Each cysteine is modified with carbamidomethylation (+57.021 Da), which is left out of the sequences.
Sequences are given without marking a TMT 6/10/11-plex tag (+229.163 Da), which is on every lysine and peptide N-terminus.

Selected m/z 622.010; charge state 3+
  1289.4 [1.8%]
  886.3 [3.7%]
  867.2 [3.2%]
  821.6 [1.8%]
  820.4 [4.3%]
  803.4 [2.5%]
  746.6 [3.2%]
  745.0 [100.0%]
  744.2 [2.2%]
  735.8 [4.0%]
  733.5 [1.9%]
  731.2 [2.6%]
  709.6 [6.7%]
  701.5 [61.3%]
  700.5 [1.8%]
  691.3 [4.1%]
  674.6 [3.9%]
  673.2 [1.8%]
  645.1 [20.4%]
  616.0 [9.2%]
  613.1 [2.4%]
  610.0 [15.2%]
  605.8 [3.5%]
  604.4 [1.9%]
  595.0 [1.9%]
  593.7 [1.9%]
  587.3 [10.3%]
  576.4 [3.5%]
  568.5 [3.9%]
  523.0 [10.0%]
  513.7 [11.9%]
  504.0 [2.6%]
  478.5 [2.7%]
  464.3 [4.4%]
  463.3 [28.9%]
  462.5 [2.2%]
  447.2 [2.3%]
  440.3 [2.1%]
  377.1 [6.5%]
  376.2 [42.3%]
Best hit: MVSPIESAEDLSK
ID confidence: 99%
Modifications: only the fixed ones; Molecular formula: C75[13C]8H140N16[15N]2O27S; Matched intensity: 82%
Labelled peaks: 376.2 y1, 463.3 y2, 576.4 y3, 691.3 y4, 820.4 y5, 886.3 b6, 523.0 b8 2+, 587.3 b9 2+, 645.1 b10 2+, 701.5 b11 2+, 745.0 b12 2+, 803.4 y5-NH3, 513.7 b8-H2O 2+, 735.8 b12-H2O 2+, 616.0 p-H2O 3+, 377.1 y1 isotope, 464.3 y2 isotope

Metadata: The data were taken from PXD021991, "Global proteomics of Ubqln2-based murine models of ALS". Species listed for the study: Homo sapiens and Mus musculus. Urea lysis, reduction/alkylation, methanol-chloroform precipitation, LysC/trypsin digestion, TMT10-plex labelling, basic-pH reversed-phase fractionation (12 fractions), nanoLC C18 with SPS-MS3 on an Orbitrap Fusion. Proteolysis was carried out with trypsin. Fragmentation technique: CID. Low-resolution MS/MS; allow 0.5 m/z on fragment masses.